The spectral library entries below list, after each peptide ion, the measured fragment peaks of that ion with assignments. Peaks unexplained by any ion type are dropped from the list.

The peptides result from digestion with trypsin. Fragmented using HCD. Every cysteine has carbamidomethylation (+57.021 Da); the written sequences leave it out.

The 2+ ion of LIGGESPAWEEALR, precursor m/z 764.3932
```
141.102 5.3 "internal PA-28"
159.091 3.1 "immonium W"
169.097 15.9 "internal PA"
175.119 14.2 "y1"
199.070 3.2 "internal ES-18"
199.180 62.9 "a2"
217.081 4.0 "internal ES"
227.176 14.2 "b2"
228.134 2.5 "internal IGG"
244.093 19.6 "internal GGE"
331.127 5.4 "internal GGES"
357.176 6.7 "internal IGGE"
359.242 6.0 "y3"
486.255 13.3 "y8(2+)"
488.280 4.9 "y4"
529.769 5.3 "y9(2+)"
617.330 6.0 "y5"
803.407 14.6 "y6"
874.438 16.5 "y7"
971.497 83.3 "y8"
1058.525 41.3 "y9"
1244.581 13.8 "y11"
1245.589 14.8 "y11 iso1"
1301.613 100.0 "y12"
```
Posterior probability: 99%

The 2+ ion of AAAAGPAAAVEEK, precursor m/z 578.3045
```
141.102 8.2 "internal PA-28"
143.081 80.5 "b2"
147.112 16.1 "y1"
155.081 8.2 "internal GP"
169.097 38.4 "internal PA"
186.123 3.2 "a3"
200.102 15.0 "internal AAG"
214.118 100.0 "b3"
226.118 24.8 "internal AGP"
240.133 30.5 "internal PAA"
242.150 4.8 "internal AAV"
257.160 7.6 "a4"
258.145 3.9 "y2-18"
271.140 23.8 "internal AAAG"
276.156 5.8 "y2"
285.154 6.5 "b4"
297.155 22.1 "internal AAGP"
311.171 9.0 "internal PAAA"
387.187 17.8 "y3-18"
405.197 15.7 "y3"
407.717 34.4 "y8(2+)"
410.239 3.9 "internal PAAAV"
436.228 13.6 "y9(2+)"
439.228 5.5 "b6"
504.263 25.7 "y4"
575.303 27.5 "y5"
646.339 33.9 "y6"
717.379 29.6 "y7"
814.429 87.2 "y8"
871.449 99.7 "y9"
942.485 40.2 "y10"
1013.526 16.6 "y11"
```
Posterior probability: 99%

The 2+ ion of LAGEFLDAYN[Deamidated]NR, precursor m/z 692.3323
```
157.133 41.2 "a2"
175.119 19.5 "y1"
185.129 40.5 "b2"
240.097 7.9 "internal AGE-18"
242.150 20.5 "b3"
258.108 8.5 "internal AGE"
289.162 100.0 "y2"
300.156 18.0 "internal LDA"
334.141 9.6 "internal GEF"
404.191 15.3 "y3"
405.175 8.9 "internal AGEF"
567.255 8.0 "y4"
638.292 40.5 "y5"
753.317 48.1 "y6"
866.399 35.7 "y7"
1013.469 29.1 "y8"
1199.538 27.5 "y10"
1270.565 7.8 "y11"
```
Posterior probability: 95%